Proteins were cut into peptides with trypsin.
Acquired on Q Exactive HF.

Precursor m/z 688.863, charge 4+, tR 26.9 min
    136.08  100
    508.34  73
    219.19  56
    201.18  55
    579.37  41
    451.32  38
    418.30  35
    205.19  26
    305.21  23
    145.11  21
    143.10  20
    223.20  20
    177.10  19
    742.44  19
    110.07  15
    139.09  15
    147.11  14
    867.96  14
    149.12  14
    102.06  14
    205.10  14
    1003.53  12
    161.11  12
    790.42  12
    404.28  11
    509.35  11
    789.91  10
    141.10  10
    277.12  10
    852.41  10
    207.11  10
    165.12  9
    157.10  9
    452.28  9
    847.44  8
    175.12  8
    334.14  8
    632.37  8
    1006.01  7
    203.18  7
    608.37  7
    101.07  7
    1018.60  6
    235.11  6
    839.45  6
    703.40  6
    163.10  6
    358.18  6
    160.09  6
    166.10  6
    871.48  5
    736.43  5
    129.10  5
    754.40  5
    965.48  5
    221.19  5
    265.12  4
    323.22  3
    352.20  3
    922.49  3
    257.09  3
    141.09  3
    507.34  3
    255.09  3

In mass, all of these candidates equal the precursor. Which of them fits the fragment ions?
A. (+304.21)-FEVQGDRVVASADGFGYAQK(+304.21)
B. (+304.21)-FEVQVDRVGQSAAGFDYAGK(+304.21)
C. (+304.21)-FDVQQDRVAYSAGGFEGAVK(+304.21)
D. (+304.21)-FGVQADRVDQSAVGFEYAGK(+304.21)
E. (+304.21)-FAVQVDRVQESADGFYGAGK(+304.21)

Choice D, (+304.21)-FGVQADRVDQSAVGFEYAGK(+304.21). A count of matched b and y ions gives 4 for A, 6 for B, 3 for C, 14 for D and 4 for E.

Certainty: 90%
Annotation: imm(Y) at 136.08, y2 at 508.34, y3 at 579.37, y1 at 451.32, intact tag at 305.21, y4 at 742.44, b14(2+) at 867.96, imm(E) at 102.06, b12(2+) at 789.91, b1 at 452.28, internal GFE at 334.14, b16(2+) at 1006.01, b3 at 608.37, imm(Q) at 101.07, b13(2+) at 839.45, y5 at 871.48, b4 at 736.43, b11(2+) at 754.40, b6 at 922.49